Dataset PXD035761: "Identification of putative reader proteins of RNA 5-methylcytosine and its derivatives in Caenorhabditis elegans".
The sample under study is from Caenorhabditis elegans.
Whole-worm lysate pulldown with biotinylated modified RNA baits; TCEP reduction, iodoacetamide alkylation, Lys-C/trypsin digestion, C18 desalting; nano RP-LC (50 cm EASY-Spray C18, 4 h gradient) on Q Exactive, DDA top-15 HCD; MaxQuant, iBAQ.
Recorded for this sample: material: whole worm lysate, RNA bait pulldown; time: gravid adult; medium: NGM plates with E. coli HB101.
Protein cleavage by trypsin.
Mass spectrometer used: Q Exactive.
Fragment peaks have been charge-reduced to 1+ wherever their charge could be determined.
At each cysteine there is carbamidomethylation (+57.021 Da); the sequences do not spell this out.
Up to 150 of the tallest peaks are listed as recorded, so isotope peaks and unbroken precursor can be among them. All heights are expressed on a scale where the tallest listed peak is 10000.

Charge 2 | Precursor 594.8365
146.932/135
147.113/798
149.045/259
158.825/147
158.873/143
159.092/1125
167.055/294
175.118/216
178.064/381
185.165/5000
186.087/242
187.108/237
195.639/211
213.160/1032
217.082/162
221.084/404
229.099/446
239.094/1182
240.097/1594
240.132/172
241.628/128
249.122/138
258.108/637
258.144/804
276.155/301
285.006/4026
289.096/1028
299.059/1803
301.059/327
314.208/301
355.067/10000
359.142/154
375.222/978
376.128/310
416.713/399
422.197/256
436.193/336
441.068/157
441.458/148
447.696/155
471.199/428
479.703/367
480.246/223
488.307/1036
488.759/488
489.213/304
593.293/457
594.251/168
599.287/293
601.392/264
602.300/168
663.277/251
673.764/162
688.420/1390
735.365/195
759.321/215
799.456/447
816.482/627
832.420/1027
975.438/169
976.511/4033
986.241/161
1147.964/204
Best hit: LVCQSIIVEK 0.99
Modifications: only the fixed ones; Formula: C52H93N13O16S; Precursor mass error: +0.0 ppm; Explained intensity: 37%; Bonds covered: 8 of 9; Source protein: Serum response factor-binding protein 1 (CELE_F18C12.3, G5EFM7); Taxon: Caenorhabditis elegans; Measured neutral mass: 1187.658 Da
Fragment ions:
147.113	y1
276.155	y2
375.222	y3
488.307	y4
601.392	y5
688.420	y6
816.482	y7
976.511	y8
488.759	y8++
213.160	b2
258.144	y2-H2O
799.456	y7-NH3
480.246	y8-NH3++
185.165	a2
314.208	internal-SII
376.128	internal-CQS
489.213	internal-CQSI